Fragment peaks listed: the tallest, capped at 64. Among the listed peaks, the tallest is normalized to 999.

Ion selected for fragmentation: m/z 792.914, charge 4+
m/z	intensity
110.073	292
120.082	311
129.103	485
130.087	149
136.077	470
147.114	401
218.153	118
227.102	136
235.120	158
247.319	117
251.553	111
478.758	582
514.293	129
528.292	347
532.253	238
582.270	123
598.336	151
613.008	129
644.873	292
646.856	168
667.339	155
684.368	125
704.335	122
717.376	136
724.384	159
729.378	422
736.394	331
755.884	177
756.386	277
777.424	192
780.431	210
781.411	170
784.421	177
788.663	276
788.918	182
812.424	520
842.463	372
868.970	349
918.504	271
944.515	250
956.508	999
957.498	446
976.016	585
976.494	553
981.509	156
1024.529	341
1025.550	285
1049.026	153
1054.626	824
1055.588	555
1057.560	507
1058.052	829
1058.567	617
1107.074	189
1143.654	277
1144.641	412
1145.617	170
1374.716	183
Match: VVRQDMLNVYDVLLHDHVVM[Oxidation]MKDAALK
ID confidence: toss-up, 50%
Alternatives: VVRQDMLNVYDVLLHDHVVMM[Oxidation]KDAALK - toss-up, 40%
Source protein: Large ribosomal subunit protein uL4 (rplD, A0A4V0YR38)
Peaks accounted for (top candidate): y1 at 147.114; y13^2 at 755.884; y14^2 at 812.424; y15^2 at 868.970; y16^2 at 918.504; y17^2 at 976.016; y18^2 at 1057.560; y19^2 at 1107.074; b5 at 598.336; b6 at 729.378; b7 at 842.463; b8 at 956.508; b8^2 at 478.758; b9 at 1055.588; b9^2 at 528.292; b11^2 at 667.339; b17^2 at 1024.529; y1-18 at 129.103; y1-17 at 130.087; y14-64^2 at 780.431; y18-64^2 at 1025.550; y18-17^2 at 1049.026; precursor-17^4 at 788.663; imm H at 110.073; imm Y at 136.077; y13^2+i at 756.386; precursor-17^4+i at 788.918

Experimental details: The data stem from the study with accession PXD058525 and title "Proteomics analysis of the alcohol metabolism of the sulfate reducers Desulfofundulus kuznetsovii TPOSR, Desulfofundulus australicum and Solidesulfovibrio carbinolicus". Protein cleavage by trypsin. Fragmentation was carried out by HCD, with Orbitrap Exploris 480 as the instrument.